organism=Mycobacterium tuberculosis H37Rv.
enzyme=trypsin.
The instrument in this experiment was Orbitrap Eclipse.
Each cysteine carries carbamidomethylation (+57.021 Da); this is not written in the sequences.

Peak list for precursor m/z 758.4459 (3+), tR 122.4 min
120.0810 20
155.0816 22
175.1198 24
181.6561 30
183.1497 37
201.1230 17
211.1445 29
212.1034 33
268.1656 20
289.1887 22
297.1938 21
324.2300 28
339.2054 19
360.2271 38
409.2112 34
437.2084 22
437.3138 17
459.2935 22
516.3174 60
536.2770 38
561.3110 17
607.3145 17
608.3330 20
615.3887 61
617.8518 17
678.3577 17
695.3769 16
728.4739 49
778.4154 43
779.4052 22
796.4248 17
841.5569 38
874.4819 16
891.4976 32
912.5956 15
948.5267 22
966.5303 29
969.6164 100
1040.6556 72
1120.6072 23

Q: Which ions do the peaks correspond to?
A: 289.1887 is y3; 360.2271 is y4; 459.2935 is y5; 516.3174 is y6; 615.3887 is y7; 728.4739 is y8; 841.5569 is y9; 912.5956 is y10; 969.6164 is y11; 1040.6556 is y12; 695.3769 is b7; 796.4248 is b8; 966.5303 is b10; 1120.6072 is b12; 201.1230 is y2-17; 437.2084 is b4-17; 536.2770 is b5-17; 607.3145 is b6-17; 778.4154 is b8-18; 779.4052 is b8-17; 891.4976 is b9-18; 948.5267 is b10-18; 155.0816 is int. GP; 212.1034 is int. GPG; 268.1656 is int. IGP; 339.2054 is int. PGLA

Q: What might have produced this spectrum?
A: QPDIVAATIGPGLAGALLVGVAAAK
Match confidence: confident, 99%

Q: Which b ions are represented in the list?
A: b7, b8, b10 and b12.

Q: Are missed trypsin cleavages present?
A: None were missed.